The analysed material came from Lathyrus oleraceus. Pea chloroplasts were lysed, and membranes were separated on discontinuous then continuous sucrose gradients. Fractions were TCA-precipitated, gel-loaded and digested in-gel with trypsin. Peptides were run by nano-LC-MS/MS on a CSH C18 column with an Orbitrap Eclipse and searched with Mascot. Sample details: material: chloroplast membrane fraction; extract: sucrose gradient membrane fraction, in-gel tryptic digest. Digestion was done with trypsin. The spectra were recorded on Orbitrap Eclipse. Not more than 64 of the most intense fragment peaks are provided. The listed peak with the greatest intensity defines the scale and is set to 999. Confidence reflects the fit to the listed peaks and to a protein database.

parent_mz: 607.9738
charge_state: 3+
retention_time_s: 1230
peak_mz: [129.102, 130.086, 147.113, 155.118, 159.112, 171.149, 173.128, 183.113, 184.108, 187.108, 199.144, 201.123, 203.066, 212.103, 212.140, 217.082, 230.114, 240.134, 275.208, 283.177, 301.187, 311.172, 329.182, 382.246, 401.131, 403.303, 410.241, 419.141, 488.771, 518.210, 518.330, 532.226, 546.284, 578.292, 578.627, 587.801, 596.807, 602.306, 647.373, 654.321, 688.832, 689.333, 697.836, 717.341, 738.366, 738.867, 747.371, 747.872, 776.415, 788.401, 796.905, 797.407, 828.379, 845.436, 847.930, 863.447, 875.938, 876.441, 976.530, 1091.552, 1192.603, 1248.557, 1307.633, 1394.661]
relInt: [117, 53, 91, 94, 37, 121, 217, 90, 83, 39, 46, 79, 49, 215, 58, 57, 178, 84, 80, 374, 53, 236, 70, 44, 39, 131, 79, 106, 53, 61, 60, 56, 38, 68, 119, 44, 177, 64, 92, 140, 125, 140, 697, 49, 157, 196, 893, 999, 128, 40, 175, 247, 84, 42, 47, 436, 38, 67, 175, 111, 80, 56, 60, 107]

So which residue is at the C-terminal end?
Lysine [K].

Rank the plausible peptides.
AGTVVSDTDLSEEDKKK
Conf.: high, 99%

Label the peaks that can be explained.
- y1, 147.113
- y2, 275.208
- y3, 403.303
- y4, 518.330
- y5, 647.373
- y6, 776.415
- y7, 863.447
- y8, 976.530
- y8^2, 488.771
- y9, 1091.552
- y9^2, 546.284
- y10, 1192.603
- y10^2, 596.807
- y11, 1307.633
- y11^2, 654.321
- y12, 1394.661
- y12^2, 697.836
- y13^2, 747.371
- y14^2, 796.905
- y16^2, 875.938
- b3, 230.114
- b4, 329.182
- y1-18, 129.102
- y1-17, 130.086
- y7-18, 845.436
- y10-18^2, 587.801
- y12-18^2, 688.832
- y13-18^2, 738.366
- b3-18, 212.103
- b4-18, 311.172
- b5-18, 410.241
- b9-18, 828.379
- a4, 301.187
- internal VS-28, 159.112
- internal VV-28, 171.149
- internal TV-28, 173.128
- internal TV-18, 183.113
- internal VS, 187.108
- internal VV, 199.144
- internal TV, 201.123
- internal SD, 203.066
- internal DT, 217.082
- internal SDTD, 419.141
- y12-18^2 13C, 689.333
- y13-18^2 13C, 738.867
- y13^2 13C, 747.872
- y14^2 13C, 797.407
- y16^2 13C, 876.441